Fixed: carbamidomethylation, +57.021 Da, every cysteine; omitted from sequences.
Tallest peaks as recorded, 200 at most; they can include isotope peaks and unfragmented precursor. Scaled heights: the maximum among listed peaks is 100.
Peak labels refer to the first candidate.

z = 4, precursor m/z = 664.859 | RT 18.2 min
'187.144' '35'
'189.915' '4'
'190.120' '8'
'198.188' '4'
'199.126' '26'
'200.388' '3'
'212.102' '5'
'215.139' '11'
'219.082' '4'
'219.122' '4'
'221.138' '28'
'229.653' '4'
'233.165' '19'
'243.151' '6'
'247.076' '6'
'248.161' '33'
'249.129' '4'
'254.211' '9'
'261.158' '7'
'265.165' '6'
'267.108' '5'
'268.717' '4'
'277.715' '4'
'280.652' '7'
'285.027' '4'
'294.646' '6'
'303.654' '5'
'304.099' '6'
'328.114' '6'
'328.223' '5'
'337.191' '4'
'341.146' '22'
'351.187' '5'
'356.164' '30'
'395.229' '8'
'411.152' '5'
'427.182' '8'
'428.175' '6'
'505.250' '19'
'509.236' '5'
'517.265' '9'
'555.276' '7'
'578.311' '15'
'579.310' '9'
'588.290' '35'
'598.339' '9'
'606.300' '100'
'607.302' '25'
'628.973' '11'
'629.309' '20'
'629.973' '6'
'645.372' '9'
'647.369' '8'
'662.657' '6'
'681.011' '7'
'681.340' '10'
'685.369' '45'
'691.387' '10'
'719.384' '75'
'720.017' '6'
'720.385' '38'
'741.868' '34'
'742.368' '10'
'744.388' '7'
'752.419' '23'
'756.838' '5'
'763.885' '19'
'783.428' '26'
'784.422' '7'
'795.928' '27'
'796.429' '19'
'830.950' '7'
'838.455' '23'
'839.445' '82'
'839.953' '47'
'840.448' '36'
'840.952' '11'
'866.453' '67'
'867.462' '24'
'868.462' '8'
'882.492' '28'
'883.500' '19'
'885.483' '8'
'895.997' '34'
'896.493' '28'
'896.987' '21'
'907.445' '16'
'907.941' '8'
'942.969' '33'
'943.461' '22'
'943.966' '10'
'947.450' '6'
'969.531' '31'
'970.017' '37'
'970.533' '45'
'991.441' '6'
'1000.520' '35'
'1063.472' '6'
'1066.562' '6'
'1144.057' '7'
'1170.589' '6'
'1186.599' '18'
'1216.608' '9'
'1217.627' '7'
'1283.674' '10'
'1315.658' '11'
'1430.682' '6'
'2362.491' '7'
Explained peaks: y2 +TK at 248.161, y3 +F at 395.229, y10^2 at 645.372, y12^2 +VD at 752.419, y13^2 +S at 795.928, y14^2 +S at 839.445, y15^2 +L at 895.997, y16^2 +F at 969.531, b4 at 505.250, b5 +T at 606.300, b5^2 at 303.654, b6 +L at 719.384, b7 +F at 866.453, b9 +LS at 1066.562, y14-17^2 at 830.950, b5-18 at 588.290, b5-18^2 at 294.646, b6-18^2 at 351.187, a5 at 578.311, a6 at 691.387, a7 at 838.455, int. TL-28 at 187.144, int. TL at 215.139, int. LF-28 at 233.165, int. LF at 261.158, int. TLL at 328.223, a5+i at 579.310, b5+i at 607.302, b6+i at 720.385, y13^2+i at 796.429, y14^2+i at 839.953, y14^2+2i at 840.448, y14^2+3i at 840.952, b7+i at 867.462, b7+2i at 868.462, y15^2+i at 896.493, y15^2+2i at 896.987, y16^2+i at 970.017, y16^2+2i at 970.533
Likeliest peptide: RFSNTLFLSSVDRYFTTLLFTK 0.99
Modified residues: none | Molecular formula: C125H190N30O34 | Intensity explained: 58% | Bonds covered: 10 of 21 | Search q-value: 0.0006 | Protein: Membrane protein insertase YidC (yidC, O25989) | Position in protein: 252-273

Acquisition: The protease here was trypsin.